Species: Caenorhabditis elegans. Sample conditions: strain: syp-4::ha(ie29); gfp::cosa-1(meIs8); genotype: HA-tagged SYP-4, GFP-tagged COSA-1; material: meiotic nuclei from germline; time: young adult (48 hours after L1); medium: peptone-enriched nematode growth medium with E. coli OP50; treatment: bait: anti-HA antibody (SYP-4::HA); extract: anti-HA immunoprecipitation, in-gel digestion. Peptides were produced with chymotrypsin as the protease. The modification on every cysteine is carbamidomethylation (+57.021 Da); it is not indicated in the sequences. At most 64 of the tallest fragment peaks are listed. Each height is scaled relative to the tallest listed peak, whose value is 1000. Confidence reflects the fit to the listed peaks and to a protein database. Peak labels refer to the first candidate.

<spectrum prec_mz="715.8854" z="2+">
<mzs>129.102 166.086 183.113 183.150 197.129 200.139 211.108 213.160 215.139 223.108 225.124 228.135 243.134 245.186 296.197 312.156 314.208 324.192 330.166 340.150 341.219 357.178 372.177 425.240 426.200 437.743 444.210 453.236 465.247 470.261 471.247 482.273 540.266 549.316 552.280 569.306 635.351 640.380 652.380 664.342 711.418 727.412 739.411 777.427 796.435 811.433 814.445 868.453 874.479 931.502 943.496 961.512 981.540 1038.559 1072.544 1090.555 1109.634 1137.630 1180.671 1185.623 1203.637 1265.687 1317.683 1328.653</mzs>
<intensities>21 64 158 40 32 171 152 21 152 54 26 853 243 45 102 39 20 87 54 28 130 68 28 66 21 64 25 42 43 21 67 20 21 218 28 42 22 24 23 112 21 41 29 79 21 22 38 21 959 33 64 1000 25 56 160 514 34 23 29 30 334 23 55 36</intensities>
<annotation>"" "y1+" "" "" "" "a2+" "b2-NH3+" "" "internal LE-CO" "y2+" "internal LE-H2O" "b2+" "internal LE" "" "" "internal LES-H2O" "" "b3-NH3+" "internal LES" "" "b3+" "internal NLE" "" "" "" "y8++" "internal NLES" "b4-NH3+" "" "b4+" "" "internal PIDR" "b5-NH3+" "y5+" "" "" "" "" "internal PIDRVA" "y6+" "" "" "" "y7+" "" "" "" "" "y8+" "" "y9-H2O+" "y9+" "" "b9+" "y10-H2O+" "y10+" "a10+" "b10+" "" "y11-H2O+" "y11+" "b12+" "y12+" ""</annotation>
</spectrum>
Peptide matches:
- LNLESPIDRVAGF - 0.99
Mods: none
Chemical formula: C64H103N17O20
Calculated monoisotopic mass: 1429.7565 Da
Cleavages seen: 12 of 12
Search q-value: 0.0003
Measured neutral mass: 1429.756 Da